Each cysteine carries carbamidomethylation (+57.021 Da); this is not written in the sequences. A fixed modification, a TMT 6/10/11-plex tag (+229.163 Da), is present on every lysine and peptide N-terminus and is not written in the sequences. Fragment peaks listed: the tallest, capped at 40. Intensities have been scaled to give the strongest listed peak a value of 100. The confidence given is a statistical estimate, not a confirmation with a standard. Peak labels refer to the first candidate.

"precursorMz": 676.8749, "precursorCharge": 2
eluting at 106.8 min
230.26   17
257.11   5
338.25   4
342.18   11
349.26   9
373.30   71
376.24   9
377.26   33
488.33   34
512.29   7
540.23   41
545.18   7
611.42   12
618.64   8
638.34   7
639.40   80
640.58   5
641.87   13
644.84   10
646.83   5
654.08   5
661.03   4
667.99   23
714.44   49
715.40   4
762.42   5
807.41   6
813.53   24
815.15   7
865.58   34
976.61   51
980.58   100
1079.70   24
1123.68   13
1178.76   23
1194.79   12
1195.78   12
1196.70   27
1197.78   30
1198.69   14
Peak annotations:
- 373.30: y(3)
- 488.33: y(4)
- 714.44: y(6)
- 813.53: y(7)
- 976.61: y(8)
- 377.26: b(1)
- 540.23: b(2)
- 639.40: b(3)
- 865.58: b(5)
- 980.58: b(6)
- 1079.70: b(7)
- 1178.76: b(8)
- 257.11: y(2)-NH3
- 349.26: a(1)
- 512.29: a(2)
- 611.42: a(3)
- 667.99: p-H2O(2+)
- 640.58: b(3) isotope
- 715.40: y(6) isotope
Likeliest peptide: FYVPEDVVR
Conf.: 99%
Formula: C61[13C]4H98N13[15N]O17
Monoisotopic mass: 1351.7339 Da
Error: +1.0 ppm
Intensity explained: 74%
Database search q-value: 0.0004
Protein: pyridoxal kinase (PAPYR_414, A0ABQ8UVM8)
Position in protein: 59-67
Residues the ladder does not order: P4-E5

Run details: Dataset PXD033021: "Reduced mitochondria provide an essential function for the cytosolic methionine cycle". The sample material stems from Paratrimastix pyriformis. Experimental condition: material: cells; tmt channels: differential centrifugation subcellular fractions (LOPIT). The peptides result from digestion with trypsin. MS instrument: Orbitrap Fusion | fragmentation: CID. MS2 resolution: low (0.5 m/z tolerance).